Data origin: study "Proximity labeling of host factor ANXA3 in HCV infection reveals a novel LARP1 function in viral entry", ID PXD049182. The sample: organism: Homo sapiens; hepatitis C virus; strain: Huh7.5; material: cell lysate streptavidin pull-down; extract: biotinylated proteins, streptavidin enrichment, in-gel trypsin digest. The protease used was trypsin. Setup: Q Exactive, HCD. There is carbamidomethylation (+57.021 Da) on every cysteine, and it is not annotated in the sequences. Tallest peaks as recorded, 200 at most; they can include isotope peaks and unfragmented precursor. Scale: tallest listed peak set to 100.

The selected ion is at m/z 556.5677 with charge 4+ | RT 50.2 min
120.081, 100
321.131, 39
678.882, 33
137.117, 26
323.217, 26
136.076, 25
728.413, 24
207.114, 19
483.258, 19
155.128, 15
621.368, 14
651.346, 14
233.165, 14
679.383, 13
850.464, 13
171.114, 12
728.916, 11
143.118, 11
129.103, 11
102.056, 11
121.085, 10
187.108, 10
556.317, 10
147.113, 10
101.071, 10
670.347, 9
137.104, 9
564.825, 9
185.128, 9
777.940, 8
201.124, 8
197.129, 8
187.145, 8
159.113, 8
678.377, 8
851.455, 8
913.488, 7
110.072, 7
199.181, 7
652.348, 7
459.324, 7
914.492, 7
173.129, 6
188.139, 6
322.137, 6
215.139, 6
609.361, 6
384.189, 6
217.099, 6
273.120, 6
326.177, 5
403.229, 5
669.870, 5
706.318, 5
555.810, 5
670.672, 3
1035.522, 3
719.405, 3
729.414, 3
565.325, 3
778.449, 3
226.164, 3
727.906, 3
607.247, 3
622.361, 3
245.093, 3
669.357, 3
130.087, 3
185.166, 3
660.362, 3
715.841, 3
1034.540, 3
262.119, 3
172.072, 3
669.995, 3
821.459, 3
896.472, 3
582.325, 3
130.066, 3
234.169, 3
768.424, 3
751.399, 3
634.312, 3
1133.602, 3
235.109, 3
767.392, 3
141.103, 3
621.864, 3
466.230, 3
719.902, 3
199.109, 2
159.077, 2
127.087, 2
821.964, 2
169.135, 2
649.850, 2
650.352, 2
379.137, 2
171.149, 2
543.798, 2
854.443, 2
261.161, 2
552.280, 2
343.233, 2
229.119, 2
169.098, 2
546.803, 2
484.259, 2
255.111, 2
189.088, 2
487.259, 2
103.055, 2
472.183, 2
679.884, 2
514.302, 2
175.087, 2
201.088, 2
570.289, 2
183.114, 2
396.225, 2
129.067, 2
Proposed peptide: VPTANVSVVDLTCR(+10)LEK(+8)PAK(+8) (0.99)
Modifications: a heavy SILAC label on R14, a heavy SILAC label on K17 and a heavy SILAC label on K20
Calculated monoisotopic mass: 2222.2303 Da
Precursor mass error: +5.1 ppm
Cleavages seen: 13 of 19
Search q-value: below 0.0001
Observed mass: 2222.242 Da
Residues whose order the peaks leave open: V1-P2, T3-N5, C13-E16
Peaks accounted for: 102.056 = Imm-E; 137.117 = y1-H2O; 155.128 = y1; 169.135 = a2; 197.129 = b2; 226.164 = y2; 323.217 = y3; 384.189 = internal PTAN; 459.324 = y4; 466.230 = b5-NH3; 483.258 = b5; 484.259 = b5 13C; 514.302 = y8^2; 564.825 = y9^2; 565.325 = y9^2 13C; 570.289 = internal PTANVS; 582.325 = b6; 621.368 = y10^2; 621.864 = y10^2 13C; 622.361 = y10^2 13C2; 651.346 = b7-H2O; 652.348 = b7-H2O 13C; 669.357 = b7; 669.870 = y11-H2O^2; 678.882 = y11^2; 679.383 = y11^2 13C; 679.884 = y11^2 13C2; 719.405 = y12-H2O^2; 719.902 = y12-H2O^2 13C; 728.413 = y12^2; 728.916 = y12^2 13C; 729.414 = y12^2 13C2; 751.399 = b8-NH3; 768.424 = b8; 777.940 = y13^2; 821.459 = y14^2; 821.964 = y14^2 13C; 850.464 = b9-NH3